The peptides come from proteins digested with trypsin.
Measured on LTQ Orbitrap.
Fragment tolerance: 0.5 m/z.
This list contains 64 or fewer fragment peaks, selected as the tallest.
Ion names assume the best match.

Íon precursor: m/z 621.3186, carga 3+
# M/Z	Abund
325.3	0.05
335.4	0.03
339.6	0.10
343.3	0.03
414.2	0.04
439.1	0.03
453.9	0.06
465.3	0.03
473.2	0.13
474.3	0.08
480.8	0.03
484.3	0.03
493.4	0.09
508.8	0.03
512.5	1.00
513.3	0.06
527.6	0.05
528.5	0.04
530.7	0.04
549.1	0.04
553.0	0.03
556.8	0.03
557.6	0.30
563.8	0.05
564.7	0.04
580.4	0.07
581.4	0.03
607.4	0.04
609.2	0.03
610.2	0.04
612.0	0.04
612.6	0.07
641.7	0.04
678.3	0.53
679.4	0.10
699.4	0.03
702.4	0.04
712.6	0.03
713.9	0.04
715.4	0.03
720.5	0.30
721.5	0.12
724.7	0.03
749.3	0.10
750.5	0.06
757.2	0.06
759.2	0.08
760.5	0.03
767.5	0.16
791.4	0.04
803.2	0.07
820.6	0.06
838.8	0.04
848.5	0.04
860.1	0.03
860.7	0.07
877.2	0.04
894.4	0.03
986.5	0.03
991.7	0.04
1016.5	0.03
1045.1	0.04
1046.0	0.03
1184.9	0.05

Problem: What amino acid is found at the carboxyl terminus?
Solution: Arginine, R.

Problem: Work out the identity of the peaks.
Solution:
mz,ion
343.3,y3 +PAR
678.3,y6 +PAS[Phospho]
339.6,y6(2+)
749.3,y7 +A
820.6,y8 +A
607.4,y13(2+)
720.5,b7
493.4,b10(2+) +PPA
557.6,b12(2+) +GA
580.4,y6-98
702.4,b7-18
679.4,y6+i
721.5,b7+i

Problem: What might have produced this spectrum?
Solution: RPQVPAAPPAGAAPAS[Phospho]PAR (0.99)

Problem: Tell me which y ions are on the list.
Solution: y3, y6, y7, y8 and y13.

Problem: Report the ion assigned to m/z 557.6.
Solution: m/z 557.6 is assigned as b12(2+), that is, the first 12 residues (RPQVPAAPPAGA), charge 2+.

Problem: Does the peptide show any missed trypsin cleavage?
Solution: None were missed.

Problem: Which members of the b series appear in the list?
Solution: b7, b10 and b12.